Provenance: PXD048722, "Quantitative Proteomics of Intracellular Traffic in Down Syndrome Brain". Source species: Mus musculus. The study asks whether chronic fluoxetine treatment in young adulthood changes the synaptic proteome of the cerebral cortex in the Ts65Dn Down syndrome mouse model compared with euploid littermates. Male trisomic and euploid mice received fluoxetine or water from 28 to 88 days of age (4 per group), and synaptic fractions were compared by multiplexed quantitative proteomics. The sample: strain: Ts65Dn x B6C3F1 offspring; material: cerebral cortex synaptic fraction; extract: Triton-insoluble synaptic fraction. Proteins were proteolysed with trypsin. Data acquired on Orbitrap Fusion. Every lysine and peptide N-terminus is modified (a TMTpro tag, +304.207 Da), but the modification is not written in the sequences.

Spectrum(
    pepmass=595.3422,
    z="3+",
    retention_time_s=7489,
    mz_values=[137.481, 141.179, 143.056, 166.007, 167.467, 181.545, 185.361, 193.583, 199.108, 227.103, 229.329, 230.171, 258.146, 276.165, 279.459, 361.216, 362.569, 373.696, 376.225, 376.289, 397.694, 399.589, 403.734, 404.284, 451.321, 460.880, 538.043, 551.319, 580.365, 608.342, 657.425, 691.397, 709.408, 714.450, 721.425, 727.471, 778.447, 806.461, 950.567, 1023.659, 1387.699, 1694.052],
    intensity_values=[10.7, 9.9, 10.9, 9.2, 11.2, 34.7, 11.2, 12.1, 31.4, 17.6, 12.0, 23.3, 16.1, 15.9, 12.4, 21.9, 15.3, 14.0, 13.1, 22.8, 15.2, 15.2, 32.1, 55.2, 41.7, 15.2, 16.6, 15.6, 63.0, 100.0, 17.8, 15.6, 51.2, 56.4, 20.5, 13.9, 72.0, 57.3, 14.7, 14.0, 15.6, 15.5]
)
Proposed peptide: VM(+15.99)GLGLSPEEK [99%]
Mods: oxidation on M2 | Formula: C66[13C]14H136N14[15N]4O24S | Monoisotopic mass: 1783.0047 Da | Mass error: +0.1 ppm | Share of listed intensity explained: 65% | From protein: Apoptosis-inducing factor 1, mitochondrial (Aifm1, Q9Z0X1) | Measured neutral mass: 1783.005 Da | Order not fixed by the main ion series: L6-S7
Annotated peaks: 199.108 int. PE-CO, 227.103 int. PE, 258.146 int. GLS, 376.289 a1, 403.734 y4++, 404.284 b1, 451.321 y1, 551.319 b2, 580.365 y2, 608.342 b3, 657.425 b4-CH4SO, 691.397 y3-H2O, 709.408 y3, 714.450 b5-CH4SO, 721.425 b4, 778.447 b5, 806.461 y4